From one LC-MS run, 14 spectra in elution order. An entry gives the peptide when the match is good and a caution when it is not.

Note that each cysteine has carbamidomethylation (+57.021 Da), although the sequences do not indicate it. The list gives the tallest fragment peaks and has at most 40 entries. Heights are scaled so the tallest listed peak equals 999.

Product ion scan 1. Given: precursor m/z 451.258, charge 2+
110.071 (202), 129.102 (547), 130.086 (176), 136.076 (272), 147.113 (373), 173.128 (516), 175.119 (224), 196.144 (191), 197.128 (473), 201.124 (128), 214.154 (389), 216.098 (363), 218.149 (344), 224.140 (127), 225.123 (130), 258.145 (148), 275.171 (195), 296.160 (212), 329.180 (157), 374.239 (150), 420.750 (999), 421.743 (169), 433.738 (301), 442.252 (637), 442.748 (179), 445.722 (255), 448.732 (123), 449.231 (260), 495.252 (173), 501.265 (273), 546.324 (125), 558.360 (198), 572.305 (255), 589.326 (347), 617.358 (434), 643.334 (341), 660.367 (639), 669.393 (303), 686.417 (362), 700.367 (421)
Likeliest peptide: QLAAK[+43.0058]EAK (0.90) or SQQALVQK (0.05)
Backbone bonds with an ion: 4 of 7
Protein: Prelamin-A/C (LMNA, P02545)
Location: 312-319
Taxon: Homo sapiens
Marked peaks, assuming the first: y(1)-H2O 129.102, y(1)-NH3 130.086, y(1) 147.113, y(2)-NH3 201.124, a(2) 214.154, y(2) 218.149, b(2)-H2O 224.140, b(2)-NH3 225.123, b(3)-NH3 296.160, y(3)-H2O 329.180, precursor-H2O++ 442.252, precursor-NH3++ 442.748, y(4)-NH3 501.265, y(5)-NH3 572.305, y(5) 589.326, y(6)-NH3 643.334, y(6) 660.367

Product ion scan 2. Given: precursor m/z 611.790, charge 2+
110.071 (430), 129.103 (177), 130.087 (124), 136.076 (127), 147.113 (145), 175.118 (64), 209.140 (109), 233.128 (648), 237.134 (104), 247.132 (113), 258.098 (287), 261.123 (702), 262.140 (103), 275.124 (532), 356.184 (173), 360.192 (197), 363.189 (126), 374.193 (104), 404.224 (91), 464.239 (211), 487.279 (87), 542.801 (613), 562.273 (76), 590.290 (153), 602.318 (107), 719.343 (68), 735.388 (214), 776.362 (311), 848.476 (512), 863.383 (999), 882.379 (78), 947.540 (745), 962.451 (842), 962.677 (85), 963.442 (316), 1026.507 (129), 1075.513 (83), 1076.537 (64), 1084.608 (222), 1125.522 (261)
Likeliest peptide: PYVSGEADAASR (0.99)
Backbone bonds with an ion: 8 of 11
Protein: Protein phosphatase 1F (PPM1F, P49593)
Location: 335-346
Taxon: Homo sapiens
Marked peaks: Y immonium 136.076, y(1) 175.118, a(2) 233.128, b(2) 261.123, b(3) 360.192, y(4) 404.224, y(6) 590.290, y(7) 719.343, y(8) 776.362, y(9) 863.383, y(10) 962.451, y(11) 1125.522

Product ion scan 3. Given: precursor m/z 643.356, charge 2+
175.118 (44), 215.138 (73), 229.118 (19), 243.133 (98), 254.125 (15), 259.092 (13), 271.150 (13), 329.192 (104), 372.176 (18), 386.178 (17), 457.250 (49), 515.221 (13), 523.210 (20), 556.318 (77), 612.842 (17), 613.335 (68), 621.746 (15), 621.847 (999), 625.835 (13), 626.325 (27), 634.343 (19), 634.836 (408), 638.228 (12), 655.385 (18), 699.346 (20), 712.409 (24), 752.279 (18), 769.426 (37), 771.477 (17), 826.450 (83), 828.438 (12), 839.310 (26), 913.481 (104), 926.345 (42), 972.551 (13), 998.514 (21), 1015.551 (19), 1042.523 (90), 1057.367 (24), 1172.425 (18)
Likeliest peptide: NRDEAIK[+43.0058]QLR (0.40)
Marked peaks: y(1) 175.118, b(2)-NH3 254.125, b(2) 271.150, b(3) 386.178, b(4) 515.221, precursor-H2O++ 634.343, precursor-NH3++ 634.836, b(6) 699.346, y(6) 771.477, b(8) 998.514, y(8) 1015.551

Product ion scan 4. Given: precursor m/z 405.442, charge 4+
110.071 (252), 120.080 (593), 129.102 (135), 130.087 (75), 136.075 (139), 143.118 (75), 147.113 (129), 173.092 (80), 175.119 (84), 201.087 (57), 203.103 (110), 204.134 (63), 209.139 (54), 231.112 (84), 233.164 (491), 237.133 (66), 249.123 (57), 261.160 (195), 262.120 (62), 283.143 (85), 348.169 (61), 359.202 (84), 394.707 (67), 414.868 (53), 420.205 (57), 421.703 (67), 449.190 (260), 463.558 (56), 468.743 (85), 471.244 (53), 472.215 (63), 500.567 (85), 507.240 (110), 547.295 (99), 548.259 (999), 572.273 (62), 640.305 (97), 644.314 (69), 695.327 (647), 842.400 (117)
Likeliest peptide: TEFYHVPTHSDASK (0.95)
Backbone bonds with an ion: 6 of 13
Protein: PDZ and LIM domain protein 5 (PDLIM5, Q96HC4)
Location: 248-261
Taxon: Homo sapiens
Peptide ends: one end was not made by the enzyme
Marked peaks: H immonium 110.071, F immonium 120.080, y(1)-H2O 129.102, y(1)-NH3 130.087, Y immonium 136.075, y(1) 147.113, a(2) 203.103, y(7)+++ 249.123, y(4) 420.205, y(8)++ 421.703, y(12)+++ 463.558, y(5) 507.240, y(8) 842.400

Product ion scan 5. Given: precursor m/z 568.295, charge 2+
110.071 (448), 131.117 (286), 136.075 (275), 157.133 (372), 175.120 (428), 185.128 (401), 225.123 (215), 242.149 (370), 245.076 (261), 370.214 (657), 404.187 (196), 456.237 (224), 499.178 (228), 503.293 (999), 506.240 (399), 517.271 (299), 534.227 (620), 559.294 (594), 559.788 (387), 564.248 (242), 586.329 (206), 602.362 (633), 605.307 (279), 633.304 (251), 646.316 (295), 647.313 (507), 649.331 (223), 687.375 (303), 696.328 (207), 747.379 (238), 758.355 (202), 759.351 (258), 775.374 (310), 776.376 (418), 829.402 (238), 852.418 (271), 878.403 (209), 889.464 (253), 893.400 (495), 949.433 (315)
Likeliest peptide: [-18.0106]-ELGDHVTNLR (0.70)
Marked peaks: H immonium 110.071, y(1) 175.120, b(2) 225.123, y(6)++ 370.214, y(8)++ 456.237, y(4) 503.293, b(5) 534.227, precursor-H2O++ 559.294, precursor-NH3++ 559.788, y(5) 602.362, a(6) 605.307, b(6) 633.304

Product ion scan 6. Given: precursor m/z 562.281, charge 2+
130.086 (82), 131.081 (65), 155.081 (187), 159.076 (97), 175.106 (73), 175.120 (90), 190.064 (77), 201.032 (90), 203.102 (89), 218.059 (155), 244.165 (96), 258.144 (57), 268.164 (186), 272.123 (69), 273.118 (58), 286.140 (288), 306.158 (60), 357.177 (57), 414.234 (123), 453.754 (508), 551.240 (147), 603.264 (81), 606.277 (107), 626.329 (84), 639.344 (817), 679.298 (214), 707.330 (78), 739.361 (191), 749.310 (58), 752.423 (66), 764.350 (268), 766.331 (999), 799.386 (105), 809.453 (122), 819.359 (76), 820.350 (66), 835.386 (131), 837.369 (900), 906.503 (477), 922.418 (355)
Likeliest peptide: GCPGLPGAP[+15.9949]GPK (0.70)
Marked peaks: y(1)-NH3 130.086, a(2) 190.064, b(2) 218.059, y(2) 244.165, PGL internal 268.164, y(4) 414.234, y(10)++ 453.754, y(7) 639.344, y(8) 752.423, y(9) 809.453, y(10) 906.503

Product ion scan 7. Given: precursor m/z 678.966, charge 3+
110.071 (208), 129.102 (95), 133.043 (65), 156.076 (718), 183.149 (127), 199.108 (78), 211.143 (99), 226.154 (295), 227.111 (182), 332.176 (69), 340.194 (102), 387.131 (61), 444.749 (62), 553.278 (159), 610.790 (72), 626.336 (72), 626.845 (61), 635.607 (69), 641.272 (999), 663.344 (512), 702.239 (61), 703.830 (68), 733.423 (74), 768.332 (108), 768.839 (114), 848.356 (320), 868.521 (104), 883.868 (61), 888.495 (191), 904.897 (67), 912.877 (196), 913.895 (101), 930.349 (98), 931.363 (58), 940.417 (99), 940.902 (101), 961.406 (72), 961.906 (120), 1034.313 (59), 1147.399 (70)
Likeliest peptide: LPECEADDGCPKPPEIAH (0.99)
Backbone bonds with an ion: 11 of 17
Protein: Haptoglobin (HP, P00738)
Location: 83-100
Taxon: Homo sapiens
Peptide ends: one end was not made by the enzyme
Marked peaks: H immonium 110.071, C(cam) immonium 133.043, y(1) 156.076, a(2) 183.149, b(2) 211.143, PK internal 226.154, y(2) 227.111, y(6)++ 332.176, y(3) 340.194, PEC internal 387.131, y(8)++ 444.749, y(10)++ 553.278, y(11)++ 610.790, y(17)+++ 641.272, y(6) 663.344, PECEAD internal 702.239, y(13)++ 703.830, y(14)++ 768.332, y(14)++ isotope 768.839, b(15)++ 848.356, y(8) 888.495, b(16)++ 904.897, y(16)++ 912.877, b(8) 930.349, b(17)++ 940.417, y(17)++ 961.406, y(17)++ isotope 961.906, b(10) 1147.399

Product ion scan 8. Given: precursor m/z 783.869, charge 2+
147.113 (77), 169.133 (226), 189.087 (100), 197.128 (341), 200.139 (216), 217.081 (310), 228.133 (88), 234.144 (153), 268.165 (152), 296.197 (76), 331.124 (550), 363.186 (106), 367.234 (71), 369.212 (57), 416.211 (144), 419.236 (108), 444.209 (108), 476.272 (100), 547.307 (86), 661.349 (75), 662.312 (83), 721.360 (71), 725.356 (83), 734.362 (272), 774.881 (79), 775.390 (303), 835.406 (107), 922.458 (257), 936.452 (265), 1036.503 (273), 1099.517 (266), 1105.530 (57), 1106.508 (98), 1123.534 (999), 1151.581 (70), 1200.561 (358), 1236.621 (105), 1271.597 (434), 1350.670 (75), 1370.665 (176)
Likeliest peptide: SENISNFNNALESK (0.99)
Backbone bonds with an ion: 12 of 13
Protein: PDZ and LIM domain protein 1 (PDLIM1, O00151)
Location: 153-166
Taxon: Homo sapiens
Peptide ends: one end was not made by the enzyme
Marked peaks: y(1) 147.113, a(2) 189.087, NI-CO internal 200.139, b(2) 217.081, NI internal 228.133, y(2) 234.144, b(3) 331.124, y(3) 363.186, a(4) 416.211, b(4) 444.209, y(4) 476.272, y(5) 547.307, y(6) 661.349, y(7) 775.390, y(8) 922.458, y(9) 1036.503, y(10)-H2O 1105.530, y(10)-NH3 1106.508, y(10) 1123.534, y(11) 1236.621, y(12) 1350.670

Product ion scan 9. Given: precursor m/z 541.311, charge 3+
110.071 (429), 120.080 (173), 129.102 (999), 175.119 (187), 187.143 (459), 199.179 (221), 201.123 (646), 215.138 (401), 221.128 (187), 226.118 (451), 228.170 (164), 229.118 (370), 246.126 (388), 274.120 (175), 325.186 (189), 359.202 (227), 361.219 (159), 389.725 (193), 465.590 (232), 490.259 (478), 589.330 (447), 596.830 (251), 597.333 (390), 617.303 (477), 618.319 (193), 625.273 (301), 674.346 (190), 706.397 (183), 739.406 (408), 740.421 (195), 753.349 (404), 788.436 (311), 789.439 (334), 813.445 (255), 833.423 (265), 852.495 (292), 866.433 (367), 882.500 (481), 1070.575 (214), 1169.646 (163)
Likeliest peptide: KVPQVSTPT[-18.0106]LVEVSR (0.85)
Backbone bonds with an ion: 8 of 14
Marked peaks: y(1) 175.119, b(2) 228.170, y(3) 361.219, y(13)+++ 465.590, y(4) 490.259, y(5) 589.330, b(7) 740.421, y(8) 882.500, y(10) 1070.575, y(11) 1169.646

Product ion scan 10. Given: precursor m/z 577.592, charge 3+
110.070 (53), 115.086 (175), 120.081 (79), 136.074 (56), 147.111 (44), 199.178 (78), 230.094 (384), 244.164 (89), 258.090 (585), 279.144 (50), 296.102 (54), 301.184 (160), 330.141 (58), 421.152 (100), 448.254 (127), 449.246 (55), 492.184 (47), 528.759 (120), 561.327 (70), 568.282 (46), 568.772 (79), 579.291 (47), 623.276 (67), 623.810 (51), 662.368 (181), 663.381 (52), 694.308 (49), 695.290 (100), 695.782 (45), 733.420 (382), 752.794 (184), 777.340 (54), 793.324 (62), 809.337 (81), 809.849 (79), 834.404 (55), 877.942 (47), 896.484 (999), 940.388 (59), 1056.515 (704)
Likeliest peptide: ILDQGEDFPASEMTR + a sodium ion in place of a proton (+21.982 Da) (site open) (0.40)
Marked peaks: F immonium 120.081, a(2) 199.178, y(5) 623.276, y(6) 694.308, y(12)++ 695.290, y(13)++ 752.794, b(7) 793.324, y(14)++ 809.337, b(8) 940.388

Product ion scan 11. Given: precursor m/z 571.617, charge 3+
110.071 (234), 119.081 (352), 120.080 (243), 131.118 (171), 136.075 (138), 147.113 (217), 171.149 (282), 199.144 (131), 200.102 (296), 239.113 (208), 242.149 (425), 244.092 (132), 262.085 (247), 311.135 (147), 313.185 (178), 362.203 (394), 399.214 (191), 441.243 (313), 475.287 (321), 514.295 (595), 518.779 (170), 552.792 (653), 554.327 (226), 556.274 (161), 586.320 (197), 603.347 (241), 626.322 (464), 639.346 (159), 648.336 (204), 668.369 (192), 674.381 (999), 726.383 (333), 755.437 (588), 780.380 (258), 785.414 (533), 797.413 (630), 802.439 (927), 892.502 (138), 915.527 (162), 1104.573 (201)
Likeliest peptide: TCSLFPDHPLLQER (0.85)
Backbone bonds with an ion: 5 of 13
Protein: 6-phosphogluconolactonase (PGLS, O95336)
Location: 155-168
Taxon: Homo sapiens
Peptide ends: one end was not made by the enzyme
Marked peaks: H immonium 110.071, F immonium 120.080, b(2) 262.085, y(9)++ 552.792, y(10)++ 626.322, y(12)++ 726.383, y(6) 755.437, y(7) 892.502, y(9) 1104.573

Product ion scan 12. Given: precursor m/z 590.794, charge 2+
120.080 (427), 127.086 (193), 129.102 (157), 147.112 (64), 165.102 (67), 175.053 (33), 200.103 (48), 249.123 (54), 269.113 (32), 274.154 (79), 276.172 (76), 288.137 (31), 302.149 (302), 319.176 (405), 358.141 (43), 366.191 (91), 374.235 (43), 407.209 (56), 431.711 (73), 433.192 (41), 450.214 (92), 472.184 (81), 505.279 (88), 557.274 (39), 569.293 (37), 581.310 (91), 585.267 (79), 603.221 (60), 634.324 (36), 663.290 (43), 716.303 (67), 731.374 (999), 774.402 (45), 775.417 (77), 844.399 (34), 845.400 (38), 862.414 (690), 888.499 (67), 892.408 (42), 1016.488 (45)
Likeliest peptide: FK[+43.0058]MPEMNIK (0.90)
Backbone bonds with an ion: 6 of 8
Protein: Neuroblast differentiation-associated protein AHNAK (AHNAK, Q09666)
Taxon: Homo sapiens
Marked peaks: F immonium 120.080, y(1)-H2O 129.102, y(1) 147.112, b(2)-NH3 302.149, b(2) 319.176, MPE internal 358.141, y(6)++ 366.191, y(3) 374.235, y(7)++ 431.711, b(3)-NH3 433.192, b(3) 450.214, PEMN internal 472.184, y(4) 505.279, PEMNI internal 585.267, y(5) 634.324, y(6) 731.374, y(7)-H2O 844.399, y(7) 862.414

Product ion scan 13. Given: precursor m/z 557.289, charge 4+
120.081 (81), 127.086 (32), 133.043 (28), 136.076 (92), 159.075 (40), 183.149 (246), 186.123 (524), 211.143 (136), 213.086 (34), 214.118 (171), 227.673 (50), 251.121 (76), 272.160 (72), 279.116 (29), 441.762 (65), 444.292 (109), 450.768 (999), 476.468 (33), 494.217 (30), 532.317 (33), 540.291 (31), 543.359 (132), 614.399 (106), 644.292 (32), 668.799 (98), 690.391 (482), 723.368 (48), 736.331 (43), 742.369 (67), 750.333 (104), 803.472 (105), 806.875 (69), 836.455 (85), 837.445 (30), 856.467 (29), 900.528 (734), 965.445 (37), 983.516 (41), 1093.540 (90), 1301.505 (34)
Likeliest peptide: PDPNCVDRPVEGYLAVAVVR (0.90)
Backbone bonds with an ion: 6 of 19
Protein: Lactotransferrin (LTF, P02788)
Location: 442-461
Taxon: Homo sapiens
Peptide ends: one end was not made by the enzyme
Marked peaks: C(cam) immonium 133.043, Y immonium 136.076, b(2) 213.086, y(4) 444.292, y(5) 543.359, y(6) 614.399, b(12)++ 668.799, b(13)++ 750.333, b(14)++ 806.875

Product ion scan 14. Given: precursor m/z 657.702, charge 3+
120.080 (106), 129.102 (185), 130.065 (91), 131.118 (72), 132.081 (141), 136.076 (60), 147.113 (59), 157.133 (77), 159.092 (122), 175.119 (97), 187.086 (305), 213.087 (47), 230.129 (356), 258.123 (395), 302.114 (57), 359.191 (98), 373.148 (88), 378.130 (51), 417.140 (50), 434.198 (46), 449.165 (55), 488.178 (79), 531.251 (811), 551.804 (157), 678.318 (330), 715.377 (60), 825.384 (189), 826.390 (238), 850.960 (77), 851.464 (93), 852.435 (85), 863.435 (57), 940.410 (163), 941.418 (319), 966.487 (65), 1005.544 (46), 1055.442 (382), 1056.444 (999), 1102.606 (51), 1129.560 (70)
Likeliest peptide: unknown

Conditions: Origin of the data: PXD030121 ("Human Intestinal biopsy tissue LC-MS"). The sample originates from Homo sapiens. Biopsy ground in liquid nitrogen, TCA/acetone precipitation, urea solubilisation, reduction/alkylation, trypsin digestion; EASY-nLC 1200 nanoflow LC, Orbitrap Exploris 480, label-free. Experimental condition: material: colon biopsy tissue; clinical group: severe ulcerative colitis; treatment: none (no infliximab history). Enzymatic digestion was performed using trypsin. Spectra from Orbitrap Exploris 480, fragmentation method HCD.